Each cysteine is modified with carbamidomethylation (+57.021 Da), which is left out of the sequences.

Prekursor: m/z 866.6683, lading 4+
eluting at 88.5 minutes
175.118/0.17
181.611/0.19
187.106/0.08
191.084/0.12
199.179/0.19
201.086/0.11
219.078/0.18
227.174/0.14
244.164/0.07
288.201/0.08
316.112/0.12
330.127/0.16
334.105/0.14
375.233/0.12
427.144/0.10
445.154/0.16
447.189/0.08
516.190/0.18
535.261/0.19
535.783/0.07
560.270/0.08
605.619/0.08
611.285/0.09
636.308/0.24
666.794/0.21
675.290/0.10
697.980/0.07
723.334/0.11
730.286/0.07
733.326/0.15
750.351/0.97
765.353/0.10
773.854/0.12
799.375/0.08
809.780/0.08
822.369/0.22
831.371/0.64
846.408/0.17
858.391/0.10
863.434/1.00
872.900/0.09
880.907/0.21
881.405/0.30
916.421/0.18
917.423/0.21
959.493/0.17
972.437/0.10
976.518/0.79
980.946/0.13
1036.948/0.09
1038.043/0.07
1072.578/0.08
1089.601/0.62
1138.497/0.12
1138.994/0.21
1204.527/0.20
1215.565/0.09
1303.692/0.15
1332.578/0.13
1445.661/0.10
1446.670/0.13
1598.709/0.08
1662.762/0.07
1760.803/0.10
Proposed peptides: {"M[+15.9949]ADLLDATHGYQLTDVAEEADVLLLNTCSIR": "confident"}
Elemental formula: C147H239N39O53S2; Error: -5.9 ppm; Bonds covered: 24 of 30; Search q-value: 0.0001; Measured neutral mass: 3462.644 Da; Order taken from the database: M1-A2, A7-Y11, E19-A20
Fragment annotation: y1 at 175.12, y2 at 288.20, y3 at 375.23, y4 at 535.26, y5 at 636.31, y6 at 750.35, y7 at 863.43, y8 at 976.52, y9 at 1089.60, y11 at 1303.69, b2 at 219.08, b3 at 334.11, b4 at 447.19, b5 at 560.27, b6 at 675.29, b11 at 1204.53, b12 at 1332.58, b12(2+) at 666.79, b13 at 1445.66, b13(2+) at 723.33, b14(2+) at 773.85, b15(2+) at 831.37, b16 at 1760.80, b16(2+) at 880.91, b17(2+) at 916.42, b18(2+) at 980.95, b21(2+) at 1138.50, y6-NH3 at 733.33, y7-NH3 at 846.41, y9-NH3 at 1072.58, b14-NH3(2+) at 765.35, b15-H2O(2+) at 822.37, b18-NH3(2+) at 972.44, b19-NH3(2+) at 1036.95, a2 at 191.08, int LL-CO at 199.18, int AE at 201.09, int LL at 227.17, int EAD at 316.11, int AEE at 330.13, int EEAD at 445.15, b16(2+) M+1 at 881.41, b21(2+) M+1 at 1138.99, b13 M+1 at 1446.67

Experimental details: The protease used was trypsin. Instrument used: Orbitrap Fusion Lumos. Fragmentation used: HCD.